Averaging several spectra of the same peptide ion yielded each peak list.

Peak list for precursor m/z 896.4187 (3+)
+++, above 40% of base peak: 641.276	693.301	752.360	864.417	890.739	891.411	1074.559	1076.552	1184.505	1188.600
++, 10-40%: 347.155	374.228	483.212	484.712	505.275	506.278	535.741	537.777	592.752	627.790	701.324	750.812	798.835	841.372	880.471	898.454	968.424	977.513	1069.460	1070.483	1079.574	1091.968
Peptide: HGTWPNFQTDPMSNPIDMLMLNK, 99%
PTMs: none; Formula: C118H179N31O35S3; Monoisotopic mass: 2686.2342 Da; Intensity explained: 74%; Bonds covered: 11 of 22; Residues the ladder does not order: H1-N6, F7-Q8, M12-S13, D17-L19, L21-K23
Peak labels: 347.155 b6²⁺, 374.228 y3, 484.712 b8²⁺, 505.275 y4, 537.777 y9²⁺, 592.752 b10²⁺, 641.276 b11²⁺, 693.301 b6, 701.324 internal-PIDMLM, 752.360 y13²⁺, 798.835 b14-NH3²⁺, 864.417 y7, 890.739 precursor-NH3³⁺, 968.424 b8, 977.513 y8, 1069.460 b9, 1074.559 y9, 1091.968 b19²⁺, 1184.505 b10, 1188.600 y10

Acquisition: The sample derives from Zea mays. The experiment used CID for fragmentation.